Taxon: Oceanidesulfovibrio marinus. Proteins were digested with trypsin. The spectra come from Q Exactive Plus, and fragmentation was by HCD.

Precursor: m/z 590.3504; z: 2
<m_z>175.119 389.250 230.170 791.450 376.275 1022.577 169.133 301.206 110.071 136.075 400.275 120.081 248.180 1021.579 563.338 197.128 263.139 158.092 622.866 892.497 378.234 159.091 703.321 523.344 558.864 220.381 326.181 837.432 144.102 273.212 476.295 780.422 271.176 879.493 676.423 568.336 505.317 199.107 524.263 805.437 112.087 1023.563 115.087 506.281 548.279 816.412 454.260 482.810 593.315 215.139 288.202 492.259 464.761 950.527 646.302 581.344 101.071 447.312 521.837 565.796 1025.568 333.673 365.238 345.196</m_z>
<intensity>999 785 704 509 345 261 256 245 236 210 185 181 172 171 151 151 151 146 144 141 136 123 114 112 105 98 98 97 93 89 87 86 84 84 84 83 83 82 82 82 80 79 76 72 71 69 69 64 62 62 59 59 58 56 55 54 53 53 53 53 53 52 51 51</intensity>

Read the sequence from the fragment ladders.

The 2+ precursor ion, m/z 590.3504, has neutral mass 1178.686 Da.

Stepping through the y ions from the C-terminus, beginning from water plus a proton (19.018):
y1 175.119: +156.101 = R
y2 288.202: +113.083 = L/I
y3 389.250: +101.048 = T
y(n) 780.422: +391.172 = residues not identified by this step
y(n) 879.493: +99.071 = V
Interval from the last y ion to the full peptide (MH+): 300.20 = A with the terminal +229.16

b ions in order from the N-terminus, measured from a proton (1.007):
b1 301.206: +300.199 = A with the terminal +229.16
b2 400.275: +99.069 = V
b3 563.338: +163.063 = Y
b4 676.423: +113.085 = L/I
b5 791.450: +115.027 = D
b6 892.497: +101.047 = T
How far from the last b ion to MH+ minus water? 269.19 = a mass that would fit L/I + R

Peptide matched to the spectrum: [TMT6plex]-AVYLDTLR, computed mass 1178.686 Da. The steps do not tell L from I, so the letters chosen there are not shown by the ladders.

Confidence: confident
Assignments:
175.119,y1 +R
288.202,y2 +L
389.250,y3 +T
780.422,y6 +YLD
879.493,y7 +V
301.206,b1 +[TMT6plex]-A
400.275,b2 +V
563.338,b3 +Y
676.423,b4 +L
791.450,b5 +D
892.497,b6 +T
158.092,y1-NH3
271.176,y2-NH3
273.212,a1
581.344,precursor-H2O(2+)
197.128,TL-H2O internal
215.139,TL internal
263.139,VY internal
112.087,imm. R-NH3
136.075,imm. Y
230.170,cleaved tag